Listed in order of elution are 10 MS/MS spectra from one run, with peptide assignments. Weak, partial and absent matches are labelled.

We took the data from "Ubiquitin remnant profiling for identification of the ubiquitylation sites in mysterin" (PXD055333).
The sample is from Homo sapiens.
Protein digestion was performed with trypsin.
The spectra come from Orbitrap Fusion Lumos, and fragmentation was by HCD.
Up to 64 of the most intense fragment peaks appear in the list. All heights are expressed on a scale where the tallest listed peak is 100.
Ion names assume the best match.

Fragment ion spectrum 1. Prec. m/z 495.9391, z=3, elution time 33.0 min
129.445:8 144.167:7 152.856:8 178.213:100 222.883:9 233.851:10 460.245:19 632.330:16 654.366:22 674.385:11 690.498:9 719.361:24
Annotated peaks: 460.245 y4, 632.330 y6, 719.361 y7, 654.366 b5
Rank 1: K[GG]RPASLSTAPSEK
Match probability: 90%
PTMs: a diglycine remnant of ubiquitin on K1
Theoretical neutral mass: 1484.7947 Da
Mass error: +0.5 ppm
Bond coverage: 4 of 12
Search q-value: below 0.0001
Protein: Centrosomal protein of 131 kDa (CEP131, Q9UPN4)
Order not shown by the fragments: K1-S5, T8-A9, P10-K13

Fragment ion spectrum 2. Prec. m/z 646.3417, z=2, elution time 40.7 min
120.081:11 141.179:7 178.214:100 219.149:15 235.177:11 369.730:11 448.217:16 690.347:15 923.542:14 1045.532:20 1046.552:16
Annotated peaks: 448.217 y4, 690.347 y5, 1045.532 y8, 219.149 a2, 120.081 F immonium
Rank 1: FVNQLK[GG]GESR
Match probability: 90%
PTMs: a diglycine remnant of ubiquitin on K6
Theoretical neutral mass: 1290.6680 Da
Mass error: +0.6 ppm
Bond coverage: 3 of 9
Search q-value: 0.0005
Protein: MICOS complex subunit MIC60 (IMMT, Q16891)
Order not shown by the fragments: F1-V2, N3-L5, G7-R10

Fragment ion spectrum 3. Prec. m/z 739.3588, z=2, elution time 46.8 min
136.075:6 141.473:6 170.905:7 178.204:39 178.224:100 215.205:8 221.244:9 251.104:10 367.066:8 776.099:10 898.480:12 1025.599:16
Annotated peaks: 898.480 y7, 251.104 b2, 136.075 Y immonium
Rank 1: SYAEELAK[GG]HGMK
Match probability: 50%
Other contenders: SYAEELAKHGMK[GG] - 5%; anything else - 45%

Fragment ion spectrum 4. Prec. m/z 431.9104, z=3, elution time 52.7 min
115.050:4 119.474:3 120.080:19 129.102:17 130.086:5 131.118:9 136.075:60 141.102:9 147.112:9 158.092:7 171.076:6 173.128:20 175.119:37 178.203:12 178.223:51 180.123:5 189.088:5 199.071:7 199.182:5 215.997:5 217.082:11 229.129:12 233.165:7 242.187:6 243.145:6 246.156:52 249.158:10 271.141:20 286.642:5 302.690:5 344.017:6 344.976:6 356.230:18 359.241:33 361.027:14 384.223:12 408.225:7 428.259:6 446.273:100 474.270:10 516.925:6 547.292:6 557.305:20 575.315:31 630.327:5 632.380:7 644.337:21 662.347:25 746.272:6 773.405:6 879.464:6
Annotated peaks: 175.119 y1, 246.156 y2, 359.241 y3, 180.123 y3++, 446.273 y4, 575.315 y5, 662.347 y6, 356.230 b2, 632.380 b4, 158.092 y1-NH3, 229.129 y2-NH3, 428.259 y4-H2O, 557.305 y5-H2O, 644.337 y6-H2O, 189.088 SE-CO internal, 199.071 SE-H2O internal, 217.082 SE internal, 136.075 Y immonium
Rank 1: IK[GG]LYSESLAR
Match probability: 99%
PTMs: a diglycine remnant of ubiquitin on K2
Theoretical neutral mass: 1292.7088 Da
Mass error: +0.4 ppm
Bond coverage: 7 of 9
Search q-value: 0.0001
Order not shown by the fragments: I1-K2, L3-Y4

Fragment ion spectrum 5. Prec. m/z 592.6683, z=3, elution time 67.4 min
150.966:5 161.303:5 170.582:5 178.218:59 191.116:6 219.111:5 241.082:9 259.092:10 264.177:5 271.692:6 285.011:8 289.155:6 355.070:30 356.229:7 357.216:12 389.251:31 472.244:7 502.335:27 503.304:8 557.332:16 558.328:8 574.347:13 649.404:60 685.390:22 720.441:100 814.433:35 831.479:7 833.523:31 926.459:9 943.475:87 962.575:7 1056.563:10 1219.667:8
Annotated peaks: 389.251 y2, 502.335 y3, 649.404 y4, 720.441 y5, 833.523 y6, 962.575 y7, 1219.667 y9, 357.216 b3, 557.332 b5, 685.390 b6, 814.433 b7, 943.475 b8, 472.244 b8++, 1056.563 b9, 926.459 b8-NH3, 219.111 AF internal, 241.082 EE-H2O internal, 259.092 EE internal, 356.229 LK[GG] internal
Rank 1: KVESLQEEIAFLK[GG]K
Match probability: 95%
PTMs: a diglycine remnant of ubiquitin on K13
Theoretical neutral mass: 1774.9829 Da
Mass error: +0.1 ppm
Bond coverage: 9 of 13
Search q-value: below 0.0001
Protein: Vimentin (VIM, P08670)
Order not shown by the fragments: K1-E3, S4-L5, K13-K14

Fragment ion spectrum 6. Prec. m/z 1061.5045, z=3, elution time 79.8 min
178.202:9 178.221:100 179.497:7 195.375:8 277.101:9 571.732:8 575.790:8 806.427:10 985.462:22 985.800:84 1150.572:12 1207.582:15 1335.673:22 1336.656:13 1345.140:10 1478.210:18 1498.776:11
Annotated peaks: 806.427 y7, 1150.572 y11, 575.790 y11++, 1335.673 y13, 985.462 y24+++
Rank 1: VEPWK[GG]EQFFESYYGQSSGLSLEDSKK
Match probability: 60%
Other contenders: anything else - 40%

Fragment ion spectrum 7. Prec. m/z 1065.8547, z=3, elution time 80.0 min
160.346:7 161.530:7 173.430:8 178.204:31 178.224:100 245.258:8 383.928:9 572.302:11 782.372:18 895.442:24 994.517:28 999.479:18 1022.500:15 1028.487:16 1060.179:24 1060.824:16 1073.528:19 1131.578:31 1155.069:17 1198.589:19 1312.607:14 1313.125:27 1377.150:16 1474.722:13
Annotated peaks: 782.372 y6, 895.442 y7, 994.517 y8, 1131.578 y9, 1073.528 y19++, 1155.069 y20++, 1198.589 y21++, 1312.607 y23++, 1377.150 y24++, 572.302 b4, 1060.179 p-NH3+++
Rank 1: LSK[GG]ENNSYSVDAAEVTELHVISYEVER
Match probability: 90%
PTMs: a diglycine remnant of ubiquitin on K3
Theoretical neutral mass: 3194.5368 Da
Mass error: +1.7 ppm
Bond coverage: 9 of 26
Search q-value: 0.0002
Protein: E3 ubiquitin-protein ligase RNF213 (RNF213, Q63HN8)
Order not shown by the fragments: L1-K3, S9-L18, S22-R27

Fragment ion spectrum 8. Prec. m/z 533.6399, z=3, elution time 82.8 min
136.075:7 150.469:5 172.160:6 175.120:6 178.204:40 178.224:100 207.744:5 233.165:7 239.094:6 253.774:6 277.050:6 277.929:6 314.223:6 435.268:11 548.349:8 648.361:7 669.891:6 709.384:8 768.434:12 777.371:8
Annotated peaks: 175.120 y1, 435.268 y3, 548.349 y4, 768.434 y6, 669.891 y10++, 233.165 a2, 136.075 Y immonium
Rank 1: IFSQK[GG]LGYLLFR
Match probability: 90%
PTMs: a diglycine remnant of ubiquitin on K5
Theoretical neutral mass: 1597.8980 Da
Mass error: -0.1 ppm
Bond coverage: 5 of 11
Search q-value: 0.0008
Protein: Beta-adrenergic receptor kinase 1 (GRK2, P25098)
Order not shown by the fragments: I1-F2, S3-L6, G7-Y8, L10-F11

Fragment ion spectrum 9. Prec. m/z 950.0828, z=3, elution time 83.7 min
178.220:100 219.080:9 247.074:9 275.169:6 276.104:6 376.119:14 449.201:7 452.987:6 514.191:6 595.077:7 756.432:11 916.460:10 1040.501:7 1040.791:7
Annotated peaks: 275.169 y2, 756.432 y6, 916.460 y7, 247.074 b2, 376.119 b3, 219.080 a2
Rank 1: DMEYFFGENWEEQVQC[Carbamidomethyl]PK[GG]AAQK
Match probability: 60%
Other contenders: anything else - 40%

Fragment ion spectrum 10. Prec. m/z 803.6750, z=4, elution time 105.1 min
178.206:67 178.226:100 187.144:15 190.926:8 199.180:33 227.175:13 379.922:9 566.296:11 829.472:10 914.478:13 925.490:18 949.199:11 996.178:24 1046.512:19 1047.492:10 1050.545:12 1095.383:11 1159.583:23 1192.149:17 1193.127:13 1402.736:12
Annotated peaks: 1046.512 y9, 1159.583 y10, 1050.545 y17++, 1192.149 y20++, 227.175 b2, 199.180 a2
Rank 1: LLGMGDIEGLIDKVNELK[GG]LDDNEALIEK
Match probability: 35%
Other contenders: LLGMGDIEGLIDK[GG]VNELKLDDNEALIEK - 25%; anything else - 40%